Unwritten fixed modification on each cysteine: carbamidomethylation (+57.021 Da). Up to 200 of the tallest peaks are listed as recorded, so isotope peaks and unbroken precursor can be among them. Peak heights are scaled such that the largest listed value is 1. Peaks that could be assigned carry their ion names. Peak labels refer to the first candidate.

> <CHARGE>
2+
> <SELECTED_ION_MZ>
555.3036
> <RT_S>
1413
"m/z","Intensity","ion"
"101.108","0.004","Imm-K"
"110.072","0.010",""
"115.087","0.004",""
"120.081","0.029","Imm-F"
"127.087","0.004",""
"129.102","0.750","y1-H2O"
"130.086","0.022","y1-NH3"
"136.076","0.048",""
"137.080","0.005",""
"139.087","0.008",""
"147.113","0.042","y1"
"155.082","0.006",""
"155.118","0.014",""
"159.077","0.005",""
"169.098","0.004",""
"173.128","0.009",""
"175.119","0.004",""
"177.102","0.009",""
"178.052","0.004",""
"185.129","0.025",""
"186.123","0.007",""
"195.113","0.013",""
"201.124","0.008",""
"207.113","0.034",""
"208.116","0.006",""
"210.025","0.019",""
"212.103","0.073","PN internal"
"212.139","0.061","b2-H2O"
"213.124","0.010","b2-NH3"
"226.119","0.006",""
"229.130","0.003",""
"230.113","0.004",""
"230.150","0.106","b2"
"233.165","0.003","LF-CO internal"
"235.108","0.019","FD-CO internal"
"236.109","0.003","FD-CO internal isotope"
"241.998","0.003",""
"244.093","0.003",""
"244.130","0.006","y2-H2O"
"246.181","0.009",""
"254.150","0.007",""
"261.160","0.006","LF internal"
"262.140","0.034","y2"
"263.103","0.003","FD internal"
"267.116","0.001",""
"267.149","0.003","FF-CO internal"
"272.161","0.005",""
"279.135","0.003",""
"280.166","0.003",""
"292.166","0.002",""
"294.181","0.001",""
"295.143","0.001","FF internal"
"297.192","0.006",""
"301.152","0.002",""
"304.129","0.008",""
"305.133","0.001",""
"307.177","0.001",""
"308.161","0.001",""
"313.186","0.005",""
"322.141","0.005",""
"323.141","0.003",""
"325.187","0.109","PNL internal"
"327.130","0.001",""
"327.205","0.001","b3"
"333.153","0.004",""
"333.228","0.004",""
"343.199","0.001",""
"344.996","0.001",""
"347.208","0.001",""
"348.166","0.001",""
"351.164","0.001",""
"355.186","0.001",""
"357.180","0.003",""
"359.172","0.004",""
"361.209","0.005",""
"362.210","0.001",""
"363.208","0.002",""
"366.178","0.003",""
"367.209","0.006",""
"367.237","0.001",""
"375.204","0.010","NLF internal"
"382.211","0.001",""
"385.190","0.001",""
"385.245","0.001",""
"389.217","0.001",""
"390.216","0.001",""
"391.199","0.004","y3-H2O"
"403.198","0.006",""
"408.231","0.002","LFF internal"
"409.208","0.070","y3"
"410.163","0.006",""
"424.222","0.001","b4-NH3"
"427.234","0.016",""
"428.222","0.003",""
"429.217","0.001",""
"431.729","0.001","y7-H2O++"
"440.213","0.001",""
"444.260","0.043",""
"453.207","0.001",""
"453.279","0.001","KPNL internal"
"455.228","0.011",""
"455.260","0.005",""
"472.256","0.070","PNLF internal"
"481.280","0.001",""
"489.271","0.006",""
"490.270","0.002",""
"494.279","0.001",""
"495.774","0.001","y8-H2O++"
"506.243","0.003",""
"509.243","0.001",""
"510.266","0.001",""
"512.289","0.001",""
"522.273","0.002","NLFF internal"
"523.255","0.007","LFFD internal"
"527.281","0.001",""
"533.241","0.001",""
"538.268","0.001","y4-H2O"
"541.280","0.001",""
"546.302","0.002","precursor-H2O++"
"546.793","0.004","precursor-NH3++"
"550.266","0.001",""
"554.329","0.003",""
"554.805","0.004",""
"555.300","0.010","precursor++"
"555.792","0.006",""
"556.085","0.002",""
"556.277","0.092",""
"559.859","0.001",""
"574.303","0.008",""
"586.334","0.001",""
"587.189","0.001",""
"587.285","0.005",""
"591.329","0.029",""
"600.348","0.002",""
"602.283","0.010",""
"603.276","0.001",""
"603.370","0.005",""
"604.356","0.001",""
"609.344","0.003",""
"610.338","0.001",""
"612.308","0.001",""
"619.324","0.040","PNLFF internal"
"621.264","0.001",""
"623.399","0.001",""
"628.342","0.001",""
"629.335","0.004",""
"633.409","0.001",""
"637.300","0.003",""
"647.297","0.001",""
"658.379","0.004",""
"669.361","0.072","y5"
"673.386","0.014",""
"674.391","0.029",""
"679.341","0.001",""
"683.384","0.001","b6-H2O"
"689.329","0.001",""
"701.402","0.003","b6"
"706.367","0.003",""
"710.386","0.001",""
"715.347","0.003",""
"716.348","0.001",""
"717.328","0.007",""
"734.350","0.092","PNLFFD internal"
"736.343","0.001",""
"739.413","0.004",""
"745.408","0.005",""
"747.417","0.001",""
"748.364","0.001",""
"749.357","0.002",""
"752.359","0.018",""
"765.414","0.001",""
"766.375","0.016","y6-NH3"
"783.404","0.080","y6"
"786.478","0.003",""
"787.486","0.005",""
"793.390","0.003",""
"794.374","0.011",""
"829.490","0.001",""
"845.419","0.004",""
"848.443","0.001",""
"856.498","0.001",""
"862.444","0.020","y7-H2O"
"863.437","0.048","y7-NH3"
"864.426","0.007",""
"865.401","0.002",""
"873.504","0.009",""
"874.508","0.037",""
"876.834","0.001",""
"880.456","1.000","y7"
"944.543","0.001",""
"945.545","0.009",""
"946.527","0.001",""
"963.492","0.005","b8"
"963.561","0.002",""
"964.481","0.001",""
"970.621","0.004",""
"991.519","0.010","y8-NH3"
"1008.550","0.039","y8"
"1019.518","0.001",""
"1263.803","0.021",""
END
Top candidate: TKPNLFFDK
Match probability: 99%
Mods: none
Chemical formula: C53H80N12O14
Explained intensity: 76%
Protein: WH2 motif domain containing protein (ACA1_127630, L8GE17)
Residues: 263-271
Protein's organism: Acanthamoeba castellanii
Residues whose order the peaks leave open: L5-F6

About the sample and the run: Organism of origin: Acanthamoeba castellanii str. Neff. Sample conditions: strain: Neff; material: purified mature cyst walls. For digestion, trypsin was used.